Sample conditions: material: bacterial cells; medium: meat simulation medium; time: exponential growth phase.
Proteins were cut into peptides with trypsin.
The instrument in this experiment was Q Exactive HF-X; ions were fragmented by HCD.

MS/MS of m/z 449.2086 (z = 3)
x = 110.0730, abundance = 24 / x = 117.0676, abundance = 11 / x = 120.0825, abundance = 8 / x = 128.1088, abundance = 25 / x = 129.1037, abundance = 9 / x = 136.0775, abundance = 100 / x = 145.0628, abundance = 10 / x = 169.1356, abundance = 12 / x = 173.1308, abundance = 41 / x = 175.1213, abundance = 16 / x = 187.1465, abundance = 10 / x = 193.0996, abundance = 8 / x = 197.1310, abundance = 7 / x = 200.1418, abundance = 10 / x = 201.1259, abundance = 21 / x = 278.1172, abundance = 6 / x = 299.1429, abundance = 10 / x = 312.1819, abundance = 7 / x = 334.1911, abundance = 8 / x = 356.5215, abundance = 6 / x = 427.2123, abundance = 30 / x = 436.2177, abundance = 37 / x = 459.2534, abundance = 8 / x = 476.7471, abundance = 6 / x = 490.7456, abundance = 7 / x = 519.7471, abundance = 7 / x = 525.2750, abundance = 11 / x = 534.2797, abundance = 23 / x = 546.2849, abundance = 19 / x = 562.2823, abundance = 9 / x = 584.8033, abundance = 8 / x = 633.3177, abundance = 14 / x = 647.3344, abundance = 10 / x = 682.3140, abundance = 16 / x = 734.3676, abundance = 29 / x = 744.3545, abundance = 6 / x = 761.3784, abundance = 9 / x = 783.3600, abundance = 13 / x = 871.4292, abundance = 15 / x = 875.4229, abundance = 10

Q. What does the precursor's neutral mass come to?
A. It comes to 1344.604 Da, via (m/z − 1.00728) × 3.

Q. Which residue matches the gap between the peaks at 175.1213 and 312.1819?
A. Between the peaks lies a gap of 137.0606, matching histidine (H), for which the residue mass is 137.0589.

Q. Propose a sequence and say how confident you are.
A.
- SGYYNNTSFHR (99%)

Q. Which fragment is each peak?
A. 136.0775 [imm. Y] | 110.0730 [imm. H] | 546.2849 [y4] | 175.1213 [y1] | 117.0676 [a2] | 647.3344 [y5] | 875.4229 [y7] | 145.0628 [b2] | 761.3784 [y6] | 120.0825 [imm. F] | 459.2534 [y3] | 519.7471 [y8^2] | 312.1819 [y2] | 744.3545 [y6-NH3]

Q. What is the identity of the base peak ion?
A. The ion observed at m/z 136.0775 is imm. Y. It represents the immonium ion of tyrosine.